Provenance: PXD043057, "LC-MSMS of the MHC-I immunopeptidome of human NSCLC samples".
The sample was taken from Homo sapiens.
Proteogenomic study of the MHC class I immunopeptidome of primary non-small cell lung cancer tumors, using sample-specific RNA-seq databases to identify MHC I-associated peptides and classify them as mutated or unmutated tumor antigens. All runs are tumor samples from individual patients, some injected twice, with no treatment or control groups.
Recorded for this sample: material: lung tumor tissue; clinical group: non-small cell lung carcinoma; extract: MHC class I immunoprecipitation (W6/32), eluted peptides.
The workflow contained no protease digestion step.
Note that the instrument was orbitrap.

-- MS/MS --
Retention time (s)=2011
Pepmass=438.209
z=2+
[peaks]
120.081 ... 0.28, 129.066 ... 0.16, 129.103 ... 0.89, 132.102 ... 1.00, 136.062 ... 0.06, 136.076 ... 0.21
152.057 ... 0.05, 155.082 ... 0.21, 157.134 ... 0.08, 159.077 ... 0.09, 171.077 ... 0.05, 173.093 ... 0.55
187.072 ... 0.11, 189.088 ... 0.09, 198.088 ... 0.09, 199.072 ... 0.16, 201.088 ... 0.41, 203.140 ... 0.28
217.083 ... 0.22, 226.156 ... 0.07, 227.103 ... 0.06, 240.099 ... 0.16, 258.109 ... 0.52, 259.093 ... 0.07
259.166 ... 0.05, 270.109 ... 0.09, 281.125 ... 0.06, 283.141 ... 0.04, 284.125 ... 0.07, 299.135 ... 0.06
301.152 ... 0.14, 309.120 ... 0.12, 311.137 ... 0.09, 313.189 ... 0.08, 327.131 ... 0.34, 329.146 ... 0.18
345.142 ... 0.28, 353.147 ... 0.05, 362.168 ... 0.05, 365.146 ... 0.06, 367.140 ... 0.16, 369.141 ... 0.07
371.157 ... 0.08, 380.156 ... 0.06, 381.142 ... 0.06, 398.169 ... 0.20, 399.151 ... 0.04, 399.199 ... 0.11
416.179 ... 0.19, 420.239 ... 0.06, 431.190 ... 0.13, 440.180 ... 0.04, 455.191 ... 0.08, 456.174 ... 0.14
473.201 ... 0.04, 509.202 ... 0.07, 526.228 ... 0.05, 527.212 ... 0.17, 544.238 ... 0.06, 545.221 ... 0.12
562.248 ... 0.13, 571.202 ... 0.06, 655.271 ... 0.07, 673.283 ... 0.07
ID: AEGASEQAL
Probability correct: 65%
Not ruled out: TAGDAEQAL - 30%
Precursor neutral mass: 874.403 Da
Annotation, taking the likeliest candidate:
132.102,y1
203.140,y2
201.088,b2
258.109,b3
329.146,b4
416.179,b5
545.221,b6
673.283,b7
313.189,y3-H2O
240.099,b3-H2O
311.137,b4-H2O
398.169,b5-H2O
527.212,b6-H2O
655.271,b7-H2O
173.093,a2
301.152,a4
129.066,GA internal
159.077,AS internal
187.072,EG internal
189.088,SE-CO internal
199.072,SE-H2O internal
217.083,SE internal
327.131,SEQ-H2O internal
345.142,SEQ internal